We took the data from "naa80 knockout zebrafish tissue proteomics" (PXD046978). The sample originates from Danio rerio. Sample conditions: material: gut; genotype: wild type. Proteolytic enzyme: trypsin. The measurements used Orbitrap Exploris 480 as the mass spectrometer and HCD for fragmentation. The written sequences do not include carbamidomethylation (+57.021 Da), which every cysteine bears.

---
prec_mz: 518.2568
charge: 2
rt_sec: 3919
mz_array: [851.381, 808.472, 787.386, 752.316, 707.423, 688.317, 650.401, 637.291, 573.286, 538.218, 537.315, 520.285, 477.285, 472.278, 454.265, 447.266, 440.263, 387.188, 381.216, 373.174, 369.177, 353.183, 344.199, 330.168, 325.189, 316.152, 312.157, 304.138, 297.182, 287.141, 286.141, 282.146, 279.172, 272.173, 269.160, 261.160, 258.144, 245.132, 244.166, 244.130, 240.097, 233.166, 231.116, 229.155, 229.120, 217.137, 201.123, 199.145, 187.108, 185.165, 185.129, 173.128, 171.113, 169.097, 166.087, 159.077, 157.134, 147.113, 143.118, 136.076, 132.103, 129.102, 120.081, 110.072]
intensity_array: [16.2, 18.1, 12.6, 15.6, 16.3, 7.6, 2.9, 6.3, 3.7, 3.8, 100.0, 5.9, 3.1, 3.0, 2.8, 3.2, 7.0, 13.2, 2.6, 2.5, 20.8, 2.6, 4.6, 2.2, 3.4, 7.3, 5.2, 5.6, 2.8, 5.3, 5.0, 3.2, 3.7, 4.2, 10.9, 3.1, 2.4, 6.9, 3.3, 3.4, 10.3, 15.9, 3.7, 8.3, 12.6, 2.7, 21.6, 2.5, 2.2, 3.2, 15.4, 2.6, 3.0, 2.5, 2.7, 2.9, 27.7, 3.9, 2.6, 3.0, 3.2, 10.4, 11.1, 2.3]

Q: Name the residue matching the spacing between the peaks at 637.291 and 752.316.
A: Observed 115.025, residue mass 115.027, matched to aspartate (D).

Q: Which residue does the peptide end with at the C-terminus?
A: Residue: lysine (K).

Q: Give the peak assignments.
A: y1 at 147.113, y4 at 538.218, y5 at 637.291, y6 at 752.316, y7 at 851.381, b2 at 185.129, y1-H2O at 129.102, y2-H2O at 244.130, y3-H2O at 373.174, y5-CH4SO at 573.286, y6-CH4SO at 688.317, y7-CH4SO at 787.386, b4-H2O at 381.216, a2 at 157.134

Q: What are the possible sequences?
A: {"ALVDVM[Oxidation]EDK": 0.99}

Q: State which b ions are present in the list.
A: b2.